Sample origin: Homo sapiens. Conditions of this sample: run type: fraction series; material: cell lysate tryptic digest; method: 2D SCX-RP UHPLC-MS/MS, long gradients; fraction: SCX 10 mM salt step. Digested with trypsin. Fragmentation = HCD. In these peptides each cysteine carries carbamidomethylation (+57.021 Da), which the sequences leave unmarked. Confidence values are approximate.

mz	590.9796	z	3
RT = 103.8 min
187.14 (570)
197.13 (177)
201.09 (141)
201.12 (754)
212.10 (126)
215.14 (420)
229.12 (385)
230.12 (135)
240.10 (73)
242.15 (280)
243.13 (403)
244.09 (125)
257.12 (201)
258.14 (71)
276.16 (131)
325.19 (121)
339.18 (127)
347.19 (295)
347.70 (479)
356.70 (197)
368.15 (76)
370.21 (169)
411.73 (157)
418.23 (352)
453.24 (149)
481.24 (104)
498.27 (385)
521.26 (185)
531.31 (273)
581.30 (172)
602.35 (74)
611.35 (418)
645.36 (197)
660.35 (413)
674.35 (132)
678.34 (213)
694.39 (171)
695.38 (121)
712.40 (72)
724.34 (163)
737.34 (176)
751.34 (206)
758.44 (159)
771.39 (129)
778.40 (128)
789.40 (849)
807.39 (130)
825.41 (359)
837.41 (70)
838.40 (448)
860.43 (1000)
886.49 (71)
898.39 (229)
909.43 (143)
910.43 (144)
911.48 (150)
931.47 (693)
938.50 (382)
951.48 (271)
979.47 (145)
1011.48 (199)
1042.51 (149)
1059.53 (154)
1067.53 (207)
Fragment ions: y2 276.16, y3 347.19, y4 418.23, y5 531.31, y6 660.35, y7 789.40, y8 860.43, y9 931.47, y10 1059.53, b2 242.15, b3 370.21, b4 498.27, b5 611.35, b6 712.40, y2-H2O 258.14, y7-H2O 771.39, y10-NH3 1042.51, y10-H2O^2+ 521.26, b4-NH3 481.24, b6-H2O 694.39, b6-NH3 695.38, LT-CO internal 187.14, LT-H2O internal 197.13, AQ(deam) internal 201.09, TQ-H2O internal 212.10, LT internal 215.14, TQ internal 230.12, EL internal 243.13, QQ internal 257.12
Candidate peptides:
- LQQQLTQAAQ(deam)ELAAEK (99%)
Formula: C75H127N21O28
Theoretical neutral mass: 1769.9159 Da
Bond coverage: 13 of 15
Organism: Homo sapiens
Precursor neutral mass: 1769.917 Da
Stretches of unproven order: L1-Q2, E15-K16